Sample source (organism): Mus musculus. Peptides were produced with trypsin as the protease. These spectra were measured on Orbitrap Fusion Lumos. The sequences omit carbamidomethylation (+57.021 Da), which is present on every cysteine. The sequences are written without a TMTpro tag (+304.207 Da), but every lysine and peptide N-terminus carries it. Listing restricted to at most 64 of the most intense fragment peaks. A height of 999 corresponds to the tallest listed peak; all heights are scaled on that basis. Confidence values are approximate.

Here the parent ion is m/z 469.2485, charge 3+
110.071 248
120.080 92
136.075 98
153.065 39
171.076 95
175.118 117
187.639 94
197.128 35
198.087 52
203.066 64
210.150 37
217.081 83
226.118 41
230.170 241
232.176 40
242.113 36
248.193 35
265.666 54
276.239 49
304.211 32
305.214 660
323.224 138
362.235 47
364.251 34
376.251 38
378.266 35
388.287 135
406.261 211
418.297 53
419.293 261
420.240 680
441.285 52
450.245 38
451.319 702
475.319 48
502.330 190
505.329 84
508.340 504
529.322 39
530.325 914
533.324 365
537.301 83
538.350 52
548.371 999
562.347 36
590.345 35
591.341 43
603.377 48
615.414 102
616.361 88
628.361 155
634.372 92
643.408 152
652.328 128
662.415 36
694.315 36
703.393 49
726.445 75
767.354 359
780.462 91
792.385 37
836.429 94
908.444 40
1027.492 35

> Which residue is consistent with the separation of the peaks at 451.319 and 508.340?
Gap 57.021: glycine (G), residue mass 57.021.

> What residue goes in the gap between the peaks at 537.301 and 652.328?
Measured gap 115.027 versus residue mass 115.027: a match to aspartate (D).

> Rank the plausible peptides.
TMDDMGK [near certain, 99%]

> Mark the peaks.
y1 451.319 | tag ion 305.214 | y2 508.340 | b4 767.354 | b1 406.261 | b3 652.328 | b2 537.301 | a1 378.266

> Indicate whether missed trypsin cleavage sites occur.
None were missed.

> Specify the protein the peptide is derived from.
Amine oxidase [flavin-containing] A (Maoa, Q64133), residues 130 to 136.

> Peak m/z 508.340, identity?
Ion: y2. m/z: 508.340. Corresponds to the last 2 residues (GK), charge 1+.